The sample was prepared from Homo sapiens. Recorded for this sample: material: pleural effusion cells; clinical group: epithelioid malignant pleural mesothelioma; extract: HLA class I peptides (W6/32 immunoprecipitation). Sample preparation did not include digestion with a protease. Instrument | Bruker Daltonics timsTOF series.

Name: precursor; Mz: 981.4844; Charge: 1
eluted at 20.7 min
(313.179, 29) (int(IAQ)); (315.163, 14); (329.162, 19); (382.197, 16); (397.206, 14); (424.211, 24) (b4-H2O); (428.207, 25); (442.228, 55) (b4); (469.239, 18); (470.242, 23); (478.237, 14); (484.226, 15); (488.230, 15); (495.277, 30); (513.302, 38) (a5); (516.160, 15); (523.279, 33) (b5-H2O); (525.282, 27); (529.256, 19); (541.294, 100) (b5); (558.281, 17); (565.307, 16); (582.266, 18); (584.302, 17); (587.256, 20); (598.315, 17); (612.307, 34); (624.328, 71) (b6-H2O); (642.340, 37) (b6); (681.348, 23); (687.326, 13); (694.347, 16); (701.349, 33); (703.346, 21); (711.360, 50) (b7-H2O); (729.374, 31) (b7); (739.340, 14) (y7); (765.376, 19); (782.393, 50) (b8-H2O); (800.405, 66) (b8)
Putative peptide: EIAQVTSAY - very strong, 98%
Elemental formula: C43H68N10O16
Calculated mass: 980.4815 Da
From protein: Intersectin-2 (ITSN2, Q9NZM3)
Taxon: Homo sapiens
Measured neutral mass: 980.477 Da